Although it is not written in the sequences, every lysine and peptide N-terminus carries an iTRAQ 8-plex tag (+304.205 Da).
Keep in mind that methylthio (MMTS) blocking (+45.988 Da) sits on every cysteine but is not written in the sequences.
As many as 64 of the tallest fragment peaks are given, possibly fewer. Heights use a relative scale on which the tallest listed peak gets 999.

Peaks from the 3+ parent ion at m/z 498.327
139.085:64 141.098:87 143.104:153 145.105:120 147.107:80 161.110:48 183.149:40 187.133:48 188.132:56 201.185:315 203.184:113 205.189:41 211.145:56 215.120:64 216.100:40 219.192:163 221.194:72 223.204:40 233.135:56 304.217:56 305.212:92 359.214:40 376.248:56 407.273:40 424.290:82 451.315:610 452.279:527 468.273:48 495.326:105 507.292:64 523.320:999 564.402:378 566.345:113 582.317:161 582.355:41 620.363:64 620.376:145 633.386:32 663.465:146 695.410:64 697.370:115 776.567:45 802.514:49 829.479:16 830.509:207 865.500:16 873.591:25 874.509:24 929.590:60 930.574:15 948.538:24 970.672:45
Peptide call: FAPPLVIK
Chance of being right: 99%
Modified residues: only the fixed ones | Chemical formula: C59[13C]14H121N15[15N]2O15 | Calculated mass: 1491.9638 Da | Share of listed intensity explained: 59% | Bond coverage: 7 of 7 | Protein: Ornithine aminotransferase, mitochondrial (OAT, P04181) | Protein's organism: Homo sapiens | Observed mass: 1491.959 Da | Stretches of unproven order: none
Fragment annotation: 183.149 int. PL-CO | 211.145 int. PL | 305.212 tag ion | 424.290 a_1 | 451.315 y_1 | 452.279 b_1 | 495.326 a_2 | 523.320 b_2 | 564.402 y_2 | 620.376 b_3 | 663.465 y_3 | 776.567 y_4 | 802.514 a_5 | 830.509 b_5 | 873.591 y_5 | 929.590 b_6 | 970.672 y_6

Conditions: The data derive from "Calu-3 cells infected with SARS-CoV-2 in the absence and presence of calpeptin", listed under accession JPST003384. The sample material stems from Homo sapiens. Sample details: strain: Calu-3; material: cells. Digestion of the proteins employed trypsin. Mass spectrometer used: TripleTOF 5600.